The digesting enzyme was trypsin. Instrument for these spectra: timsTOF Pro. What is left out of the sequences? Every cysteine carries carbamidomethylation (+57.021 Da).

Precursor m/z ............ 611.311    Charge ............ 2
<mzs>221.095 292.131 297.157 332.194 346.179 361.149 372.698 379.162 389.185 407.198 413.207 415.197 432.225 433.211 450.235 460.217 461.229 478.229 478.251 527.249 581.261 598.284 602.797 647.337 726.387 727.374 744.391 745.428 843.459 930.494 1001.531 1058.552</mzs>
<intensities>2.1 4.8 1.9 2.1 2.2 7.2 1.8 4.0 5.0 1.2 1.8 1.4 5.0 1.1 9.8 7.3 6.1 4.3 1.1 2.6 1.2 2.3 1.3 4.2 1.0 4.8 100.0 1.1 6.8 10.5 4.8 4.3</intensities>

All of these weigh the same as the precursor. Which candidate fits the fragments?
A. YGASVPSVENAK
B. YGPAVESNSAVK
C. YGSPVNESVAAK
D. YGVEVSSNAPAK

Best fit: A

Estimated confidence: confident
Peak labels: 332.194 y3, 647.337 y6, 744.391 y7, 372.698 y7^2, 843.459 y8, 930.494 y9, 1001.531 y10, 1058.552 y11, 221.095 b2, 292.131 b3, 379.162 b4, 478.229 b5, 726.387 y7-18, 727.374 y7-17, 361.149 b4-18, 460.217 b5-18, 450.235 a5, 602.797 parent-17^2, 413.207 PSVE internal, 527.249 PSVEN internal, 598.284 PSVENA internal